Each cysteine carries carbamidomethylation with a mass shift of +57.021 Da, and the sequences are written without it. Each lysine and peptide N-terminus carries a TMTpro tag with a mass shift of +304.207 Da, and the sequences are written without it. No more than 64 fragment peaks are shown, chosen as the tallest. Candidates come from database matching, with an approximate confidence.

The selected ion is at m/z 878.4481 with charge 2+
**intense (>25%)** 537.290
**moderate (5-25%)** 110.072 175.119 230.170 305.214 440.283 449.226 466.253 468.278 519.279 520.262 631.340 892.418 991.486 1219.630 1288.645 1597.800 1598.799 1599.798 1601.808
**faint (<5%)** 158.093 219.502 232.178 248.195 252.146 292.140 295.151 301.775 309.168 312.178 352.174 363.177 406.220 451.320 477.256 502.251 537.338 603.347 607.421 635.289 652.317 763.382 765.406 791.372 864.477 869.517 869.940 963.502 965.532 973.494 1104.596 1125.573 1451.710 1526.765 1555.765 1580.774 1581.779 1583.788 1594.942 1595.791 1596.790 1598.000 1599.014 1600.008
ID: YYCTVIDAPGHR (99%)
Modifications: only the fixed ones | Molecular formula: C72[13C]7H119N19[15N]2O22S | Calculated mass: 1754.8735 Da | Precursor mass error: +4.6 ppm | Bond coverage: 10 of 11 | Stretches of unproven order: P9-G10
Matched peaks: 537.290 y5, 175.119 y1, 468.278 b1, 466.253 y4, 449.226 y4-NH3, 440.283 a1, 305.214 tag ion, 520.262 y5-NH3, 892.418 b4, 631.340 b2, 991.486 b5, 110.072 immonium H, 652.317 y6, 791.372 b3, 635.289 y6-NH3, 312.178 y2, 292.140 internal PGH, 295.151 y2-NH3, 765.406 y7, 763.382 a3, 363.177 internal APGH, 603.347 a2, 1581.779 b11, 864.477 y8, 158.093 y1-NH3, 352.174 y3-NH3, 869.940 parent-NH3++

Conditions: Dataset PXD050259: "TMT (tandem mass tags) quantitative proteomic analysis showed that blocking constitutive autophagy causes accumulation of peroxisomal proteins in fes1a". The material is from Arabidopsis thaliana. Sample conditions: material: seedlings; medium: MS solid medium. Proteins were digested with trypsin. Acquisition details: instrument Q Exactive HF, fragmentation HCD.